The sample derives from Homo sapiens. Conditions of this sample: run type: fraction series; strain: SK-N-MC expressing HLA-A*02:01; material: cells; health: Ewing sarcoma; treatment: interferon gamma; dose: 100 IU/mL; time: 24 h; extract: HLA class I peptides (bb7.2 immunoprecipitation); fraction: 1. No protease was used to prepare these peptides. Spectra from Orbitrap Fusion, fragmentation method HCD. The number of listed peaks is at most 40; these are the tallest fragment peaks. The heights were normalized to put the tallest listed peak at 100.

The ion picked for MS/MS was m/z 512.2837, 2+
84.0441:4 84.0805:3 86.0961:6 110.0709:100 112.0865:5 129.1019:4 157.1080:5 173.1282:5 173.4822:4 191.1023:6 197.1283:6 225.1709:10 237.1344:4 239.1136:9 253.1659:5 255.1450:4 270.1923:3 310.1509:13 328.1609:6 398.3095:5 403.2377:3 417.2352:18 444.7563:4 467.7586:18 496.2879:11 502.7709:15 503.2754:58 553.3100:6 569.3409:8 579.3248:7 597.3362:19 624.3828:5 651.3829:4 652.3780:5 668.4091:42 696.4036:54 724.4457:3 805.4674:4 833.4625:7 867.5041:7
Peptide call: RLPETVHTA
Match confidence: 99%
Mods: none
Elemental formula: C44H74N14O14
Calculated mass: 1022.5509 Da
Matched intensity: 80%
Bond coverage: 6 of 8
Protein match: Transportin-3 (TNPO3, Q9Y5L0)
Position in protein: 468-476
Organism: Homo sapiens
Residues whose order the peaks leave open: R1-L2, P3-E4
Fragment matches:
84.0441 4 imm(E-H2O)
84.0805 3 ?
86.0961 6 imm(L/I)
110.0709 100 imm(H)
112.0865 5 imm(R-NH3)
129.1019 4 ?
157.1080 5 ?
173.1282 5 ?
173.4822 4 ?
191.1023 6 y(2)
197.1283 6 ?
225.1709 10 ?
237.1344 4 internal VH
239.1136 9 internal HT
253.1659 5 b(2)-NH3
255.1450 4 ?
270.1923 3 b(2)
310.1509 13 y(3)-H2O
328.1609 6 y(3)
398.3095 5 ?
403.2377 3 ?
417.2352 18 b(7)^2
444.7563 4 ?
467.7586 18 b(8)^2
496.2879 11 b(4)
502.7709 15 ?
503.2754 58 precursor-H2O^2
553.3100 6 ?
569.3409 8 a(5)
579.3248 7 b(5)-H2O
597.3362 19 b(5)
624.3828 5 ?
651.3829 4 ?
652.3780 5 ?
668.4091 42 a(6)
696.4036 54 b(6)
724.4457 3 ?
805.4674 4 a(7)
833.4625 7 b(7)
867.5041 7 ?